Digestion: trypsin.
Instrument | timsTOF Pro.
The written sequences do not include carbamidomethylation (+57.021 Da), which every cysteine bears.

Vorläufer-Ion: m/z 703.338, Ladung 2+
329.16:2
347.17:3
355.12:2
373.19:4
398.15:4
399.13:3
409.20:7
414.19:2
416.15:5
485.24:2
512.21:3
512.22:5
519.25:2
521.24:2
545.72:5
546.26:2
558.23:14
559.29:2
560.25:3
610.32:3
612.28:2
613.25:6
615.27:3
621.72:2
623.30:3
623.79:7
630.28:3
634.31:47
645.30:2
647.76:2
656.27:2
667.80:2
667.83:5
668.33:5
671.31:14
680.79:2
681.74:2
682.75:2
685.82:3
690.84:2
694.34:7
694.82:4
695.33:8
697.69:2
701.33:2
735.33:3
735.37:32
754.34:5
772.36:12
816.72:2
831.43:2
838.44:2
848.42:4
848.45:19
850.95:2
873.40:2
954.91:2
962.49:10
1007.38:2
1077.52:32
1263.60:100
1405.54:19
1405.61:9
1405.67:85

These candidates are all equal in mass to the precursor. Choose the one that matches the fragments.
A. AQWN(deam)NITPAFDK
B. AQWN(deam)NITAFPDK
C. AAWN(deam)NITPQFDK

Answer: C
The b and y ion matches total 2 for A, 1 for B and 12 for C.

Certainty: 0.95
Could also be: AAWNN(deam)ITPQFDK (0.05)
Annotation (top candidate): 1263.60 [y10], 1405.67 [parent], 634.31 [y5], 1077.52 [y9], 735.37 [y6], 848.45 [y7], 671.31 [b6], 558.23 [b5], 772.36 [b7], 962.49 [y8], 623.79 [y10-NH3++], 694.34 [parent-H2O++], 409.20 [y3], 668.33 [y11++ isotope], 416.15 [internal-WN(deam)N], 754.34 [b7-H2O], 667.83 [y11++], 694.82 [parent-NH3++], 623.30 [y10-H2O++], 329.16 [b3], 519.25 [y4-H2O], 831.43 [y7-NH3]